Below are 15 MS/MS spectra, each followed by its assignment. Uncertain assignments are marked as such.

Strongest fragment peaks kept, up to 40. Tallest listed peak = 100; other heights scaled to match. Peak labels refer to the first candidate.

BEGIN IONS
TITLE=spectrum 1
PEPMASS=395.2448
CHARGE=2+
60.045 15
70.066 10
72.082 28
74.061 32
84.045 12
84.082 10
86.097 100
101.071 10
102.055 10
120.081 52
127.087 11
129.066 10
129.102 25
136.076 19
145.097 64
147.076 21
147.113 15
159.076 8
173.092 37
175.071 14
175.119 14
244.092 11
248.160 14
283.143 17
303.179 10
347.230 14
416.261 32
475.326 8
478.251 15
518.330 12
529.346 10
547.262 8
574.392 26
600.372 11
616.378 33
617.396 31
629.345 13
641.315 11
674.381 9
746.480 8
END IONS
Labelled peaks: imm L/I = 86.097; a2+ = 145.097; b2+ = 173.092; a1+ = 74.061; y5+ = 617.396; imm V = 72.082; y1-H2O+ = 129.102; imm S = 60.045; y1+ = 147.113; y3+ = 347.230; y4+ = 518.330; y5-NH3+ = 600.372; imm K-NH3 = 84.082
Peptide: TAVK[Carbamyl]LSK (fairly confident, 90%)

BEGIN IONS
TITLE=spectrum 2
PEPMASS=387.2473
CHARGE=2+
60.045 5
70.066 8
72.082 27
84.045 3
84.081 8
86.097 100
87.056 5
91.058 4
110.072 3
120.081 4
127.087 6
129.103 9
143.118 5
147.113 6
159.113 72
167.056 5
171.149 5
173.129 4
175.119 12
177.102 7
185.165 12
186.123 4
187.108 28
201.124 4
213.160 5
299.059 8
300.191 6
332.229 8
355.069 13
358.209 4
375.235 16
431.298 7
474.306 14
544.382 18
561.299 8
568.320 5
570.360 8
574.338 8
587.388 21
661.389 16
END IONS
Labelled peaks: imm L/I = 86.097; a2+ = 159.113; b2+ = 187.108; imm V = 72.082; y5+ = 587.388; y3+ = 375.235; y4+ = 474.306; int VL-CO = 185.165; y1-H2O+ = 129.103; imm K-NH3 = 84.081; y5-NH3+ = 570.360; b3+ = 300.191; y1+ = 147.113; a1+ = 60.045; int VL = 213.160; y3-NH3+ = 358.209
Peptide: SVLVGK[Carbamyl]K (fairly confident, 90%)

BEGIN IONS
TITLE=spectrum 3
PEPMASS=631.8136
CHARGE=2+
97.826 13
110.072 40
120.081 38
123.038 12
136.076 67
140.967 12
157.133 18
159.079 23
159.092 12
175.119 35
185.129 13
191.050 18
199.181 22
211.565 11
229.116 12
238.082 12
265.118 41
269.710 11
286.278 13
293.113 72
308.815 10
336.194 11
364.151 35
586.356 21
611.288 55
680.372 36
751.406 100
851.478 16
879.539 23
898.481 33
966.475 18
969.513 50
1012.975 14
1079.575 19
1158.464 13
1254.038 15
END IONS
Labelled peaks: y7+ = 751.406; b2+ = 293.113; imm Y = 136.076; y9+ = 969.513; a2+ = 265.118; imm F = 120.081; y6+ = 680.372; y1+ = 175.119; b3+ = 364.151; y8+ = 898.481; int AL-CO = 157.133; int AL = 185.129
Peptide: YEAFALTGFSR as its M+1 isotope (confident, 99%)

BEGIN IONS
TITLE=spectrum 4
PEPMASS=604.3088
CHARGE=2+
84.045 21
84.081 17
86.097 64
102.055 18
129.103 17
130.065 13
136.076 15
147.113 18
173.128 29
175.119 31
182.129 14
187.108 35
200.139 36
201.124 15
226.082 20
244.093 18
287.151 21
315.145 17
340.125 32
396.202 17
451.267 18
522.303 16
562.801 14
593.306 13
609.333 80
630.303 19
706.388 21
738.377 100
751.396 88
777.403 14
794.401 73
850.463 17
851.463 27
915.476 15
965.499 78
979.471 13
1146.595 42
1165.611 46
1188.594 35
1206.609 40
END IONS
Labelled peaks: b6-H2O+ = 751.396; y6+ = 794.401; imm E-H2O = 84.045; a2+ = 287.151; y1+ = 147.113; imm E = 102.055; b3-H2O+ = 396.202; y1-H2O+ = 129.103; b2+ = 315.145; imm K-NH3 = 84.081; imm Y = 136.076
Peptide: QWVPSK[Carbamyl]EYK (tentative, 40%); something unlisted (tentative, 60%)

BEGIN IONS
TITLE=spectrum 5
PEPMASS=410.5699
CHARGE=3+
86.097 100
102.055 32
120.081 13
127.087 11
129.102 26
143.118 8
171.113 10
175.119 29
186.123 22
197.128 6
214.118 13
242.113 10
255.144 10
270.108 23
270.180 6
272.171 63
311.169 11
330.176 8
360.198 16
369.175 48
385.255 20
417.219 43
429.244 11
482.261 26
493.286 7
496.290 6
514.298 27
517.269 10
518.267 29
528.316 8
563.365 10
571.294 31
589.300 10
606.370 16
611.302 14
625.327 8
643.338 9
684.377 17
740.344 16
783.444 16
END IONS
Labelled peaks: imm L/I = 86.097; y5+ = 417.219; y7-H2O+ = 571.294; y1+ = 175.119; y6+ = 518.267; y8-H2O+ = 684.377; y9-H2O+ = 783.444; y4+ = 360.198; b4+ = 429.244; b2-NH3+ = 242.113; y7+ = 589.300; int AV = 171.113; b5+ = 528.316; b3+ = 330.176; int AV-CO = 143.118; int AVV = 270.180
Peptide: SK[Carbamyl]AVVLATGGAGR (leaning, 65%); [Carbamyl]-SKAVVLATGGAGR (doubtful, 20%); something unlisted (doubtful, 15%)
The doubt is over which residue is modified.

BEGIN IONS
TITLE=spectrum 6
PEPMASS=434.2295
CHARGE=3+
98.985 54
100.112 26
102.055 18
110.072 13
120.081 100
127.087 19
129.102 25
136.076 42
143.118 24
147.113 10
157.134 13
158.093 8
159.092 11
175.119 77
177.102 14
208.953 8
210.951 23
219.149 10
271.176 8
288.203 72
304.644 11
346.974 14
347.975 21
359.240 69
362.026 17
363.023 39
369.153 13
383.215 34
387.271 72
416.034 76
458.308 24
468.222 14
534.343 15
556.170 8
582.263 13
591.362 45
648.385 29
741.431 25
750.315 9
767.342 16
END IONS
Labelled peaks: imm F = 120.081; y1+ = 175.119; y3+ = 387.271; y2+ = 288.203; y5+ = 591.362; y6+ = 648.385; b8+ = 767.342; y4+ = 534.343; b4+ = 468.222; b5+ = 582.263; imm H = 110.072; b3+ = 369.153; b8-NH3+ = 750.315; y1-NH3+ = 158.093; y2-NH3+ = 271.176
Peptide: SSH[Carbamidomethyl]VNAGGFVLR (tentative, 45%); [Carbamidomethyl]-SSHVNAGGFVLR (doubtful, 30%); something unlisted (doubtful, 25%)
The doubt is over which residue is modified.

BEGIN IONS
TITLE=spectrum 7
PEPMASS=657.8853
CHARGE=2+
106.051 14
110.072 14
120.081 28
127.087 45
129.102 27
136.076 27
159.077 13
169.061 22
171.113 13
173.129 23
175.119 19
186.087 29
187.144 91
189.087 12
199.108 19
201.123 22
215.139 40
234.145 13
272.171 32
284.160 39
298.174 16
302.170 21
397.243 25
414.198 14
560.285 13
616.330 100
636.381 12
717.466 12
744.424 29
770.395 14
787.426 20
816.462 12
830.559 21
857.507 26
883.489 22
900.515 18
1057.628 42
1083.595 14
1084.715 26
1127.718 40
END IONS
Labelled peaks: y6+ = 616.330; a2+ = 187.144; b2+ = 215.139; b3-H2O+ = 284.160; y1-H2O+ = 129.102; b4-H2O+ = 397.243; int LS-CO = 173.129; int LS = 201.123; y8-NH3+ = 883.489; b3+ = 302.170; y7+ = 787.426; y8+ = 900.515; y10-NH3+ = 1083.595; y2+ = 234.145; int AV = 171.113
Peptide: TLSIIK[Carbamyl]PDAVSK (fairly confident, 90%)

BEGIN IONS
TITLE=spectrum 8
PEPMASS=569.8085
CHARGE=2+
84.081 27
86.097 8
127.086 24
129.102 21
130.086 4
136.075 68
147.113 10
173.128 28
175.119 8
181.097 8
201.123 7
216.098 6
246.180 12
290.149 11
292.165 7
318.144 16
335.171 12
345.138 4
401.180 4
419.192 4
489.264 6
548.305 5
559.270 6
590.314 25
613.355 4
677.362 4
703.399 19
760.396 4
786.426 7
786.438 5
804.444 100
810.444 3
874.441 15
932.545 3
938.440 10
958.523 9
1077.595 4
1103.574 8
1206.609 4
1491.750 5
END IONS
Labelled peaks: y7+ = 804.444; imm Y = 136.075; imm K-NH3 = 84.081; y5+ = 590.314; y1-H2O+ = 129.102; y6+ = 703.399; b2-NH3+ = 318.144; b2+ = 335.171; y2+ = 246.180; y1+ = 147.113; y8-NH3+ = 958.523; imm L/I = 86.097; y4+ = 489.264; int TN = 216.098; y7-H2O+ = 786.438; int TNE = 345.138; b3-NH3+ = 419.192; y1-NH3+ = 130.086
Peptide: YK[Carbamyl]TITNEVK (fairly confident, 90%)

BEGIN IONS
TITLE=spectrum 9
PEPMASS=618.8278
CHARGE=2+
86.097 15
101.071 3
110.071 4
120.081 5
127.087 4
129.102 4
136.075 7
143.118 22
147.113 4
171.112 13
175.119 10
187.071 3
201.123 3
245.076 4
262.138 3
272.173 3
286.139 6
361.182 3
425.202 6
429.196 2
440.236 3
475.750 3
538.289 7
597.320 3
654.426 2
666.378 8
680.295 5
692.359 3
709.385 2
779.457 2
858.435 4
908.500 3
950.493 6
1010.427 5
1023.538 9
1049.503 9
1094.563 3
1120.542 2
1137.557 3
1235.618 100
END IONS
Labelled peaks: a2+ = 143.118; imm L/I = 86.097; b2+ = 171.112; y8-NH3+ = 1049.503; imm Y = 136.075; y4+ = 538.289; b3+ = 286.139; y3+ = 425.202; y1-H2O+ = 129.102; y1+ = 147.113; y5-NH3+ = 692.359; y9+ = 1137.557; y2+ = 262.138; y9-NH3+ = 1120.542; int ADEI = 429.196; y5+ = 709.385
Peptide: VADEIK[Carbamyl]IYDK (leaning, 80%); [Carbamyl]-VADEIKIYDK (doubtful, 5%); something unlisted (doubtful, 15%)
The doubt is over which residue is modified.

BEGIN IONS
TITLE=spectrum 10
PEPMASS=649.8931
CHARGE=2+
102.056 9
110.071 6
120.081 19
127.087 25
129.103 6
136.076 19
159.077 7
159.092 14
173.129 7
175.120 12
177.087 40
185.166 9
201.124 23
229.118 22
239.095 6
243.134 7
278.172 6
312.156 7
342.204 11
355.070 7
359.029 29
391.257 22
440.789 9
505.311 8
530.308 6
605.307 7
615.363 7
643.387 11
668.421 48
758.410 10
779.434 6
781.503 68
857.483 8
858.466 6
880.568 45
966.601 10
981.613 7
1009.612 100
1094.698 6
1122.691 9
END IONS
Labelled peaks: b8+ = 1009.612; b6+ = 781.503; b5+ = 668.421; b7+ = 880.568; y2+ = 177.087; int LS = 201.124; b6++ = 391.257; int VE = 229.118; int LVE = 342.204; b7++ = 440.789; b9+ = 1122.691; imm E = 102.056; b8++ = 505.311; a8+ = 981.613; y2-H2O+ = 159.077; int EL = 243.134; int LS-CO = 173.129; a9+ = 1094.698
Peptide: RLNK[Carbamyl]LLVELSA (fairly confident, 85%); something unlisted (doubtful, 15%)

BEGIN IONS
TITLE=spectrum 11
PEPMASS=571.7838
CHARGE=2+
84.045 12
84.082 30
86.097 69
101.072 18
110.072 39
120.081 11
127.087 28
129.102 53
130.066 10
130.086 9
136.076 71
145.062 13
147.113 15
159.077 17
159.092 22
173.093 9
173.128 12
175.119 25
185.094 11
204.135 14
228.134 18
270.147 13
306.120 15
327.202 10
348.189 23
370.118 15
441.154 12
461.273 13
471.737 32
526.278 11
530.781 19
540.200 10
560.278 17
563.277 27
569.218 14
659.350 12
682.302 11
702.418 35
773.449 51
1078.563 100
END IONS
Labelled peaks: imm L/I = 86.097; y1-H2O+ = 129.102; y9+ = 773.449; imm H = 110.072; y8+ = 702.418; imm K-NH3 = 84.082; precursor-NH3++ = 563.277; y4+ = 348.189; y1+ = 147.113; b3+ = 370.118; b3-CH4SO+ = 306.120; y2+ = 204.135; b6+ = 569.218; y5+ = 461.273; b4+ = 441.154; b7+ = 682.302; y1-NH3+ = 130.086
Peptide: [Formyl]-M[Oxidation]GHAGAIISGGK (leaning, 80%); something unlisted (doubtful, 20%)

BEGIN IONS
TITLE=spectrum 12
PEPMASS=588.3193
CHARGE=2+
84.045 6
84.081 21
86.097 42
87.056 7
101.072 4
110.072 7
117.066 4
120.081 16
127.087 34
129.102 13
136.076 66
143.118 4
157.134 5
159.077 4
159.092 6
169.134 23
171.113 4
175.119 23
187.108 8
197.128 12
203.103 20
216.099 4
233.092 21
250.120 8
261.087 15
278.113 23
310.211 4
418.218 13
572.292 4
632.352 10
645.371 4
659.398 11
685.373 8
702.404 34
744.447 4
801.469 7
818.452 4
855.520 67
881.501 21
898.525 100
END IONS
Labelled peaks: y7+ = 898.525; imm Y = 136.076; imm L/I = 86.097; y5+ = 702.404; b2+ = 278.113; y1+ = 175.119; int PV-CO = 169.134; y7-NH3+ = 881.501; b2-NH3+ = 261.087; y3+ = 418.218; int PV = 197.128; y5-NH3+ = 685.373; a2+ = 250.120; y6+ = 801.469; imm N = 87.056; imm W = 159.092; int PVL = 310.211; y4-NH3+ = 572.292
Peptide: YNPVLK[Carbamyl]GWR (fairly confident, 90%)

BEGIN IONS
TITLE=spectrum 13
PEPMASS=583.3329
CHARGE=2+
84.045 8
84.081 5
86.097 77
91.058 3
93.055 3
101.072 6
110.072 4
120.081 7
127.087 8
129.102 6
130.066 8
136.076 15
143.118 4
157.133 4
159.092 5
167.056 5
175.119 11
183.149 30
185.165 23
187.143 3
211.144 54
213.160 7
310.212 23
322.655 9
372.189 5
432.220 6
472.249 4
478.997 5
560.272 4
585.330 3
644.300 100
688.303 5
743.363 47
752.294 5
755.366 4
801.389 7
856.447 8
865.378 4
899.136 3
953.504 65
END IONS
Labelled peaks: y5+ = 644.300; imm L/I = 86.097; y8+ = 953.504; int PI = 211.144; y6+ = 743.363; int PI-CO = 183.149; a2+ = 185.165; b3+ = 310.212; y1+ = 175.119; y5++ = 322.655; y7+ = 856.447; b2+ = 213.160; y3+ = 432.220; y6++ = 372.189
Peptide: IVPIVPDE[Carbamidomethyl]AR (leaning, 70%); something unlisted (doubtful, 30%)

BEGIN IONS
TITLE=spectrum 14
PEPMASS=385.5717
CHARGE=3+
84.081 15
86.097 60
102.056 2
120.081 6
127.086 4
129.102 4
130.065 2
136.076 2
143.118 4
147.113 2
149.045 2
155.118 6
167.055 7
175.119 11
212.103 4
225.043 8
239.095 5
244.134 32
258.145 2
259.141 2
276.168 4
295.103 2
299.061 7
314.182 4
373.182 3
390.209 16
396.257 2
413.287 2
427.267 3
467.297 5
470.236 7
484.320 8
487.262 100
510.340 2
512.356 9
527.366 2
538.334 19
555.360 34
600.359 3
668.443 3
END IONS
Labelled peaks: y4+ = 487.262; imm L/I = 86.097; b5+ = 555.360; y4++ = 244.134; b5-NH3+ = 538.334; y3+ = 390.209; imm K-NH3 = 84.081; y1+ = 175.119; b4+ = 484.320; y4-NH3+ = 470.236; b4-NH3+ = 467.297; int K[Carbamyl]AA = 314.182; int PN = 212.103; y2+ = 276.168; y3-NH3+ = 373.182; b6+ = 668.443; int LK[Carbamyl]AA = 427.267; b3-NH3+ = 396.257; a5+ = 527.366; b3+ = 413.287; y2-NH3+ = 259.141
Peptide: KLK[Carbamyl]AALPNTR (fairly confident, 85%); K[Carbamyl]LKAALPNTR (doubtful, 5%)
The doubt is over which residue is modified.

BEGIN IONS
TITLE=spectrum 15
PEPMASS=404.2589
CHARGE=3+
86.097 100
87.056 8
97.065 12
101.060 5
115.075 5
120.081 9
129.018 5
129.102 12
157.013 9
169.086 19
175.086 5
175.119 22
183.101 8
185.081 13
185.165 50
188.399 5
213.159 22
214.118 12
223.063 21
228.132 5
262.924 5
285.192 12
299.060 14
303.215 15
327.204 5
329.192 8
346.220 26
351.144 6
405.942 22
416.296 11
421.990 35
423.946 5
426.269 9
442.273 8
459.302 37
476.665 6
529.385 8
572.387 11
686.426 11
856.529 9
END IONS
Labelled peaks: imm L/I = 86.097; a2+ = 185.165; y3+ = 459.302; y2+ = 346.220; b2+ = 213.159; y1+ = 175.119; int IK[Carbamyl] = 285.192; int VN = 214.118; y5+ = 686.426; y4+ = 572.387; b5+ = 426.269; y3-NH3+ = 442.273; imm N = 87.056; y2-NH3+ = 329.192; int VNL = 327.204; int NL = 228.132
Peptide: LVVGGVNLIK[Carbamyl]R (fairly confident, 90%)

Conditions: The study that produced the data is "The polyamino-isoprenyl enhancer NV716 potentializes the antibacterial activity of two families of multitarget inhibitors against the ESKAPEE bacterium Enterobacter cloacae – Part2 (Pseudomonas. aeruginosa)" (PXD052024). Sample: Pseudomonas aeruginosa BWHPSA046. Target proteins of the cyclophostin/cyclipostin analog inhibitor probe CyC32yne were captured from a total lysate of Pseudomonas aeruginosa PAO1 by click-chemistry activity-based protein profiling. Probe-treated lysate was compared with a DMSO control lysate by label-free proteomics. Lysate (1 mg/mL) incubated with CyC32yne 200 µM or DMSO overnight; click reaction with desthiobiotin-PEG3-azide; acetone precipitation; streptavidin enrichment; in-gel trypsin digestion; nanoLC-MS/MS on Q Exactive Plus (HCD). The peptides result from digestion with trypsin. Recorded on Q Exactive Plus. Where isotope peaks gave a fragment's charge, it was converted to its singly charged m/z.